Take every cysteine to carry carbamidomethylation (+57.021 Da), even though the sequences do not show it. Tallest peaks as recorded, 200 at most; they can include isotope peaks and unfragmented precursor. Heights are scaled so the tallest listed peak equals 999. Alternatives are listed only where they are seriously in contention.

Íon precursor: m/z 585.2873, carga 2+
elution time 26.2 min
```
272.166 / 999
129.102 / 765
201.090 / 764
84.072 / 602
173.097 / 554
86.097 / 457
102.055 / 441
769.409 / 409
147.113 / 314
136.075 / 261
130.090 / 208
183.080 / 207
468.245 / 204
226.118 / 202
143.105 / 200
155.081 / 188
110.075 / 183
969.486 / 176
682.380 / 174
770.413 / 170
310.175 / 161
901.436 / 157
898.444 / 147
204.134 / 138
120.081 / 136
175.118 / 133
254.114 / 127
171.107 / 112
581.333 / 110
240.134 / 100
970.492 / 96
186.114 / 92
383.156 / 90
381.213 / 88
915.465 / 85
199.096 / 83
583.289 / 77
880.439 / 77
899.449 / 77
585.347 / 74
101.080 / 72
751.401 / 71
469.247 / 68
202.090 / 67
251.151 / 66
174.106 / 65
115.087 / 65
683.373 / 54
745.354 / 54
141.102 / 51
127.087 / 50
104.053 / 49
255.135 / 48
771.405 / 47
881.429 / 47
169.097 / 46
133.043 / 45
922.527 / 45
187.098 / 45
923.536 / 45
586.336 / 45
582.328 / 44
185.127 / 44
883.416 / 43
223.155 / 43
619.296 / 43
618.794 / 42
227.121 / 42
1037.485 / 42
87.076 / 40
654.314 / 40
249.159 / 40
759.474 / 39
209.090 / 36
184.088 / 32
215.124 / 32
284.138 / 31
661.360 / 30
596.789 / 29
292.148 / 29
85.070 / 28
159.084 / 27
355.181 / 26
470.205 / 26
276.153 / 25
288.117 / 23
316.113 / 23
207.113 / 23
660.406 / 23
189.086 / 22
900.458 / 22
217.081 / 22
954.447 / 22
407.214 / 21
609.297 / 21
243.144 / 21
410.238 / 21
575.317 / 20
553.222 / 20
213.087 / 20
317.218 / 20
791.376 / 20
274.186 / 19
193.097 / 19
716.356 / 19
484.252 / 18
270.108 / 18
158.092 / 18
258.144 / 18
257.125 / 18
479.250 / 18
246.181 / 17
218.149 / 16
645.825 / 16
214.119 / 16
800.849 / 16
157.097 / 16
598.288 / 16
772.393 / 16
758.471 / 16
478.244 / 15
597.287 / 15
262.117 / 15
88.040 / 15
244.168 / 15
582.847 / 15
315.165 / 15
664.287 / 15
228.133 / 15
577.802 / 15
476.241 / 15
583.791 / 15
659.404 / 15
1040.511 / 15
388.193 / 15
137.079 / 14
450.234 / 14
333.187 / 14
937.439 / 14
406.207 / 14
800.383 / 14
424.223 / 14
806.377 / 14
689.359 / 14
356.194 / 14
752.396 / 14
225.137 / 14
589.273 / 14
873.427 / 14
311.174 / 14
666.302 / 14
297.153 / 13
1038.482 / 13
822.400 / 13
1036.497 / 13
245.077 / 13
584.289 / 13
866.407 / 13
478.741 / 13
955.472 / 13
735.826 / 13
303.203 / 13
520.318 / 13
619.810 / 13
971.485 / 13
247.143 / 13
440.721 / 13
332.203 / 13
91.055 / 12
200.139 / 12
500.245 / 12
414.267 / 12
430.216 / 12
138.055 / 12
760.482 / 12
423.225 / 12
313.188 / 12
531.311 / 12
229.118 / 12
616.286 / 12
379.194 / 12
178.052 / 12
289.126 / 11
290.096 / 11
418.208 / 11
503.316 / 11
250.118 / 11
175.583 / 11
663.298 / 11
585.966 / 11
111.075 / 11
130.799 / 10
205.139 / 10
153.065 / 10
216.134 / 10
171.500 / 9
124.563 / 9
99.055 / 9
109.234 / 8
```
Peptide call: EAAESTLSAYK
How sure: almost certain, 99%
Could also be: none in contention
Modified residues: none
Molecular formula: C50H80N12O20
Calculated monoisotopic mass: 1168.5612 Da
Precursor error: -1.0 ppm
Share of listed intensity explained: 42%
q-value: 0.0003
Residues the ladder does not order: none
Peak annotations:
86.097 imm. L/I
102.055 a1
129.102 y1-H2O
136.075 imm. Y
137.079 imm. Y isotope
147.113 y1
183.080 b2-H2O
201.090 b2
254.114 b3-H2O
270.108 int AES-H2O
288.117 int AES
310.175 y2
381.213 y3
383.156 b4-H2O
440.721 y8-H2O++
450.234 y4-H2O
468.245 y4
469.247 y4 isotope
476.241 y9-H2O++
581.333 y5
682.380 y6
751.401 y7-H2O
769.409 y7
770.413 y7 isotope
880.439 y8-H2O
881.429 y8-NH3
898.444 y8
899.449 y8 isotope
900.458 y8 2nd isotope
969.486 y9
970.492 y9 isotope
1040.511 y10

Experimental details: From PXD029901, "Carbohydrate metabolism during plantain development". Sample source (organism): Musa AAB Group. Sample details: material: fruit pulp; extract: phenol extraction, ammonium acetate precipitation, tryptic digest. Proteins were subjected to digestion with trypsin. Instrument: Q Exactive.